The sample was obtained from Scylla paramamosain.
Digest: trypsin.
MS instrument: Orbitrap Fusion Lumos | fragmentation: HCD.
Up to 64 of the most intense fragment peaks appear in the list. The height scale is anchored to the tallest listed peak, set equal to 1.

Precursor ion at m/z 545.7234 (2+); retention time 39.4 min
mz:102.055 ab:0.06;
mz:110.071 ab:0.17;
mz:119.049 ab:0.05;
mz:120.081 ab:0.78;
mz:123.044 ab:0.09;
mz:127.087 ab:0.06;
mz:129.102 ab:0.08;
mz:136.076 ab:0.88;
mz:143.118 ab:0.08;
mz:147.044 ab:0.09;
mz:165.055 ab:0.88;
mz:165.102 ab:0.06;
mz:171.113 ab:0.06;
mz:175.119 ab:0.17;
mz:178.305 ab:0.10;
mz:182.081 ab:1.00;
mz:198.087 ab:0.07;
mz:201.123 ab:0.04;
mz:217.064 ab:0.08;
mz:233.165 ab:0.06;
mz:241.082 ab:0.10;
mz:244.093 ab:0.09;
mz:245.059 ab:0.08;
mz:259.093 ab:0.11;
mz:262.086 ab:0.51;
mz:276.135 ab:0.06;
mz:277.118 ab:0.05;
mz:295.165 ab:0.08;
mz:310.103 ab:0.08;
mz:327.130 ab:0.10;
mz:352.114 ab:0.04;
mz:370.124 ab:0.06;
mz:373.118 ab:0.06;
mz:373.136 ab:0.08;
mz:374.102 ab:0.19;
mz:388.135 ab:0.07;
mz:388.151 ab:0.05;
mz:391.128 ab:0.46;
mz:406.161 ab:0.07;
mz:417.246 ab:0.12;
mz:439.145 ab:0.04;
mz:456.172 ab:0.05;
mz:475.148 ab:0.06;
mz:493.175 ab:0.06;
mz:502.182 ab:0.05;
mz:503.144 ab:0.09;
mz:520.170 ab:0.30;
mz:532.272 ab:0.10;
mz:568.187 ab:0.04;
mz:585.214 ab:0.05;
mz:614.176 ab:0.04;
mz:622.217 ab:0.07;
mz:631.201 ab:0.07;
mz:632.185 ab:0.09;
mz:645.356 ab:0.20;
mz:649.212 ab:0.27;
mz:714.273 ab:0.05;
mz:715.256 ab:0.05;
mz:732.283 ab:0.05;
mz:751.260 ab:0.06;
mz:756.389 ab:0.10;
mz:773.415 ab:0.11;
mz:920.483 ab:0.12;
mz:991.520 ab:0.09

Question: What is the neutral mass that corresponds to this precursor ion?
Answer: 1089.432 Da, which is the difference m/z − 1.00728 multiplied by 2.

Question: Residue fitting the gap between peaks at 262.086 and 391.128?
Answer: Peak-to-peak difference 129.042; matches glutamate (E), residue mass 129.043.

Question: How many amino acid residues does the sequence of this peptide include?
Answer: 8 residues in total.

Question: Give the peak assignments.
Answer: {"182.081": "y1", "295.165": "y2", "262.086": "b2", "391.128": "b3", "520.170": "b4", "649.212": "b5", "198.087": "b2-CH4SO", "245.059": "b2-NH3", "327.130": "b3-CH4SO", "373.118": "b3-H2O", "374.102": "b3-NH3", "456.172": "b4-CH4SO", "503.144": "b4-NH3", "585.214": "b5-CH4SO", "631.201": "b5-H2O", "632.185": "b5-NH3", "732.283": "b6-CH4SO", "241.082": "int(EE-H2O)", "244.093": "int(NE)", "259.093": "int(EE)", "277.118": "int(EF)", "370.124": "int(EEE-H2O)", "373.136": "int(NEE)", "388.135": "int(EEE)", "388.151": "int(EEF-H2O)", "406.161": "int(EEF)", "502.182": "int(NEEE)", "102.055": "imm. E", "120.081": "imm. F", "136.076": "imm. Y"}

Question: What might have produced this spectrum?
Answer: M(+15.99)NEEEFIY
Reliability: 99%
Other possibilities: none in contention

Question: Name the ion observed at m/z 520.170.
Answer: The identity of the m/z 520.170 peak is b4: the first 4 residues (MNEE), charge 1+.

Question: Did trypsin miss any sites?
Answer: No, none.

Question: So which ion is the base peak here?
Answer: You are looking at y1 at m/z 182.081, which corresponds to the last residue (Y), charge 1+.